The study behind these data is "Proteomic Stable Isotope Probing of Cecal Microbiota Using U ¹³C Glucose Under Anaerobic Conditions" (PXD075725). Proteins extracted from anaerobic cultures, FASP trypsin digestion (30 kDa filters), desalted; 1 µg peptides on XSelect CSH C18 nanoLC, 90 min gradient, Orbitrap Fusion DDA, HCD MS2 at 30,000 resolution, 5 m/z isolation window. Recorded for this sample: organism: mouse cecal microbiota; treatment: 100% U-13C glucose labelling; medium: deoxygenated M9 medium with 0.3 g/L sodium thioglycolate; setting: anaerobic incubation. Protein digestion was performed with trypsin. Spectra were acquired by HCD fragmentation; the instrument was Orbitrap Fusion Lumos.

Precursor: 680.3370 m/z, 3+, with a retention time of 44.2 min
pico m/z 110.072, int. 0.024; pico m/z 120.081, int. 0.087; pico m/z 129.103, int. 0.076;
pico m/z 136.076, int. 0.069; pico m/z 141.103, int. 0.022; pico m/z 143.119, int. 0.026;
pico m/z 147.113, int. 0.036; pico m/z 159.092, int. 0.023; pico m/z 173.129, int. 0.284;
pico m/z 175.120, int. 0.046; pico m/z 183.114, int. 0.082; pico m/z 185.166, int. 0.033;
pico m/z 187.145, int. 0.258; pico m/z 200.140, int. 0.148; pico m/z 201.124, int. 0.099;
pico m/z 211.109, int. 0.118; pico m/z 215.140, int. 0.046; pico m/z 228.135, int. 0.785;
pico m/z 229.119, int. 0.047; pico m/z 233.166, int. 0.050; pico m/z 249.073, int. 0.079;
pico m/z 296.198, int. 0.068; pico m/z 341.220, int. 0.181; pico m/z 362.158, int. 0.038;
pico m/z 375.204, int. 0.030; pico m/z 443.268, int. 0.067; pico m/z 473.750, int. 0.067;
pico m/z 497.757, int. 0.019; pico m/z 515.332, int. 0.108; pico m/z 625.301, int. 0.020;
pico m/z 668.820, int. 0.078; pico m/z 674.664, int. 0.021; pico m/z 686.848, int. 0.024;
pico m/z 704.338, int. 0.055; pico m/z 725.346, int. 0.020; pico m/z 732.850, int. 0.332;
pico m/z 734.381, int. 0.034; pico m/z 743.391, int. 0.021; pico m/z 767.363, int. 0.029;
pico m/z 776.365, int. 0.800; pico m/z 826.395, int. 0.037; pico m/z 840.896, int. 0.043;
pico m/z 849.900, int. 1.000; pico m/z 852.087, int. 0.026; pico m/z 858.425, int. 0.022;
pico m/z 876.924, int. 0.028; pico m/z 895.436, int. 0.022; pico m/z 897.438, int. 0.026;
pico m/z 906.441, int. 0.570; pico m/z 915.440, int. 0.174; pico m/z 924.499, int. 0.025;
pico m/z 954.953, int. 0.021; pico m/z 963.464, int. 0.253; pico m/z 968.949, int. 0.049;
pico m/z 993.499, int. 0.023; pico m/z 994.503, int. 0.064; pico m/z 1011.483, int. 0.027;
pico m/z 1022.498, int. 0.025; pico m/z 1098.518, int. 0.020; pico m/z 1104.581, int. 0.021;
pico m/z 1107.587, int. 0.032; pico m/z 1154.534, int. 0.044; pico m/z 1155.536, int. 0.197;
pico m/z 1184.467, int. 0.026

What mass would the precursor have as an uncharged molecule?
It comes to 2037.989 Da, via (m/z − 1.00728) × 3.

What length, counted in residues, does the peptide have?
19 amino acid residues.

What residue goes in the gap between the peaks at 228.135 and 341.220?
Observed 113.085, residue mass 113.084, matched to leucine or isoleucine (L/I).

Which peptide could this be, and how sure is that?
- INIFSGASTSDRC[Carbamidomethyl]DGVLAR [almost certain]

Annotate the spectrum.
F immonium (120.081); y1 (175.120); a2 (200.140); b2-NH3 (211.109); b2 (228.135); b3 (341.220); int(NIF) (375.204); y8 2+ (473.750); y5 (515.332); y12 2+ (668.820); parent-NH3 3+ (674.664); y13 2+ (704.338); y14 2+ (732.850); y15-H2O 2+ (767.363); y15 2+ (776.365); b16 2+ (840.896); y16 2+ (849.900); b17 2+ (897.438); y17 2+ (906.441); y18-NH3 2+ (954.953); y18 2+ (963.464)

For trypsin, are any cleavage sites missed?
The enzyme failed to cut after R12, giving a count of 1.

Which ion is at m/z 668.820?
m/z 668.820: y12 2+, the last 12 residues (STSDRCDGVLAR), charge 2+.